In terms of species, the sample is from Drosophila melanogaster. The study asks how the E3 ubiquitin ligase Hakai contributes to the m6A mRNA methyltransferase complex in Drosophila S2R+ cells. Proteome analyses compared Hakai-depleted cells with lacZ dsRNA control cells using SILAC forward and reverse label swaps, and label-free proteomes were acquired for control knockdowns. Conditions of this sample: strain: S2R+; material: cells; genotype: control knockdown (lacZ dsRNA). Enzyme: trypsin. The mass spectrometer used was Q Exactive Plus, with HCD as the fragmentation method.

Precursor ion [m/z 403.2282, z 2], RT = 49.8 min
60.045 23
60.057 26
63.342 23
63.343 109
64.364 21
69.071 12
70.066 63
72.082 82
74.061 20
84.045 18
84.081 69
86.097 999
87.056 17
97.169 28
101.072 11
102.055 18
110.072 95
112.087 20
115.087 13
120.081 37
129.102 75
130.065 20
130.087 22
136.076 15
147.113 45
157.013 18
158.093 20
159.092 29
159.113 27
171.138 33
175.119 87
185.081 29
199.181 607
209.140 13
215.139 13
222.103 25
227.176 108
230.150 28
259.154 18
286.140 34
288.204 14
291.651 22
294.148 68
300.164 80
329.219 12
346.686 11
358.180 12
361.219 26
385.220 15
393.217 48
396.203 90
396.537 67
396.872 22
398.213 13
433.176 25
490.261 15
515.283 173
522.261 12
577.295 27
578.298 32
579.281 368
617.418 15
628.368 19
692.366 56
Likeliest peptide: LIGEVM[Oxidation]K
Assignment confidence: very strong, 99%
Modifications: oxidation on M6
Chemical formula: C35H64N8O11S
Calculated mass: 804.4415 Da
Error: +0.4 ppm
Explained intensity: 69%
Bond coverage: 6 of 6
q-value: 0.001
Protein match: Kinesin-like protein Klp61F (Klp61F, P46863)
Position in protein: 610-616
Residues whose order the peaks leave open: none
Peak identities: 147.113 [y1], 294.148 [y2], 393.217 [y3], 522.261 [y4], 579.281 [y5], 692.366 [y6], 346.686 [y6++], 227.176 [b2], 129.102 [y1-H2O], 130.087 [y1-NH3], 230.150 [y2-CH4SO], 329.219 [y3-CH4SO], 515.283 [y5-CH4SO], 628.368 [y6-CH4SO], 199.181 [a2], 286.140 [GEV internal], 433.176 [GEVM[Oxidation] internal], 72.082 [imm. V], 84.045 [imm. E-H2O], 84.081 [imm. K-NH3], 86.097 [imm. L/I], 102.055 [imm. E]